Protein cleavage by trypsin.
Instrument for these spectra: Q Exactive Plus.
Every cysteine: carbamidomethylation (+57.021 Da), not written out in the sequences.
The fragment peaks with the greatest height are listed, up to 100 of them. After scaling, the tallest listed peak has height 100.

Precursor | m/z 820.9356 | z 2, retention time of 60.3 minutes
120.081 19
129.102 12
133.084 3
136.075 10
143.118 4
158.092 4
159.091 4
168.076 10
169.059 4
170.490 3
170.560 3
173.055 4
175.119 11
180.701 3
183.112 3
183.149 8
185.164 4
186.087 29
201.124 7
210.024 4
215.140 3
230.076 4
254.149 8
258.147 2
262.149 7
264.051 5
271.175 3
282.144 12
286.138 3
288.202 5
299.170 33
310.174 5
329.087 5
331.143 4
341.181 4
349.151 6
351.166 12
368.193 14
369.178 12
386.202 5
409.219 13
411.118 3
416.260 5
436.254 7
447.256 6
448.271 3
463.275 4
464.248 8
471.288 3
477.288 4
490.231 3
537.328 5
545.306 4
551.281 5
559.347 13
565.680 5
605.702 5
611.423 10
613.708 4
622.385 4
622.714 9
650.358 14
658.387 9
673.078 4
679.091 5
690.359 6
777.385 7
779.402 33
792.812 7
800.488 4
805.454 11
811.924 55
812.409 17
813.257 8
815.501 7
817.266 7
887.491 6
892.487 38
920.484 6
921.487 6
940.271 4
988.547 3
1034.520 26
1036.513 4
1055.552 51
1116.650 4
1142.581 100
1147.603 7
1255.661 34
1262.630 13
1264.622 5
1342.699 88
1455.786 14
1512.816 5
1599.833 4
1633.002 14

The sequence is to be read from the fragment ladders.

The 2+ precursor ion, m/z 820.9356, has neutral mass 1639.857 Da.

From a start of water plus a proton (19.018), the y ions read from the C-terminal end:
y1 175.119: +156.101 = R
y2 262.149: +87.030 = S
y3 409.219: +147.070 = F
y5 650.358: +241.139 = a gap that could be L/I + Q
y6 779.402: +129.044 = E
y7 892.487: +113.085 = L/I
y8 1055.552: +163.065 = Y
y9 1142.581: +87.029 = S
y10 1255.661: +113.080 = L/I
y11 1342.699: +87.038 = S
y12 1455.786: +113.087 = L/I
y13 1512.816: +57.030 = G
Remaining mass between the last y ion and MH+: 128.05 = Q

Reading the b ions from the N-terminus, with a proton (1.007) as the start:
b2 186.087: +185.080 = a gap that could be A + N, or G + Q
b3 299.170: +113.083 = L/I
b4 386.202: +87.032 = S

That gives QGLSLSYLE[241.139]FSR; these steps do not settle the rest. L = Leu or Ile.

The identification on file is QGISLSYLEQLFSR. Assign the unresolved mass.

The gap of 241.139 is QL, calculated 241.143.
Whole peptide: calculated 1639.857 Da, measured 1639.857.

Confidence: high
Fragment ions: 175.119: y1; 262.149: y2; 409.219: y3; 650.358: y5; 779.402: y6; 892.487: y7; 1055.552: y8; 1142.581: y9; 1255.661: y10; 1342.699: y11; 1455.786: y12; 1512.816: y13; 186.087: b2; 299.170: b3; 386.202: b4; 168.076: b2-H2O; 169.059: b2-NH3; 282.144: b3-NH3; 368.193: b4-H2O; 369.178: b4-NH3; 158.092: a2; 271.175: a3; 811.924: precursor-H2O++; 183.112: int. IS-H2O; 201.124: int. IS; 120.081: imm. F; 136.075: imm. Y